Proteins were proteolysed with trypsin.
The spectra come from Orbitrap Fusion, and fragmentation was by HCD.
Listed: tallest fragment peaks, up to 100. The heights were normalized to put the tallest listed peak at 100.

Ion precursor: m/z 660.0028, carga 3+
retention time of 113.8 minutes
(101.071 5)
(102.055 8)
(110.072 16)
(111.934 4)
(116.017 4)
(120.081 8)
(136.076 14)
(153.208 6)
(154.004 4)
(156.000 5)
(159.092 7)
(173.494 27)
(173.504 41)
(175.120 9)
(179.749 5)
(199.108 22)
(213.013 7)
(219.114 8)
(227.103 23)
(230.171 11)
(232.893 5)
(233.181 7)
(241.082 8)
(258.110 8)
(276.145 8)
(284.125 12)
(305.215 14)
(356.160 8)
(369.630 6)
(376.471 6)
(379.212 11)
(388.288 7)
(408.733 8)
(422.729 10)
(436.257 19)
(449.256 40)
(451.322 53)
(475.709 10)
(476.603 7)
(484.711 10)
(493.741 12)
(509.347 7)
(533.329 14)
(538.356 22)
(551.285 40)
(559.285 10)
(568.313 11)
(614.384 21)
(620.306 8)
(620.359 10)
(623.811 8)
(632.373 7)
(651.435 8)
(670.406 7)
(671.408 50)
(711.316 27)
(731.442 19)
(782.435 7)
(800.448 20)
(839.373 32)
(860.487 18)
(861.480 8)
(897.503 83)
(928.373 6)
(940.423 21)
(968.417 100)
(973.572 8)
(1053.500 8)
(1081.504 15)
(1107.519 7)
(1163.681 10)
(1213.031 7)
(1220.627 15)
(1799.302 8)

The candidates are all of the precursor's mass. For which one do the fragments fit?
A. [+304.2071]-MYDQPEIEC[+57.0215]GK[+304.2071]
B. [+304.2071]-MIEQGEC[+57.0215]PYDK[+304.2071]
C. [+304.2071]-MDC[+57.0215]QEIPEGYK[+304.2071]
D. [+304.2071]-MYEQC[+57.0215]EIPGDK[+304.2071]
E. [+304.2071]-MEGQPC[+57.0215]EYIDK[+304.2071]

Final answer: C, [+304.2071]-MDC[+57.0215]QEIPEGYK[+304.2071].

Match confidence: 0.99
Labelled peaks: 101.071 (imm Q), 102.055 (imm E), 136.076 (imm Y), 199.108 (internal-PE-28), 227.103 (internal-PE), 258.110 (internal-QE), 284.125 (internal-PEG), 305.215 (whole tag), 436.257 (b1), 449.256 (y5^2+), 451.322 (y1), 551.285 (b2), 614.384 (y2), 671.408 (y3), 711.316 (b3), 782.435 (y4-18), 800.448 (y4), 839.373 (b4), 897.503 (y5), 940.423 (a5), 968.417 (b5), 1053.500 (a6), 1081.504 (b6)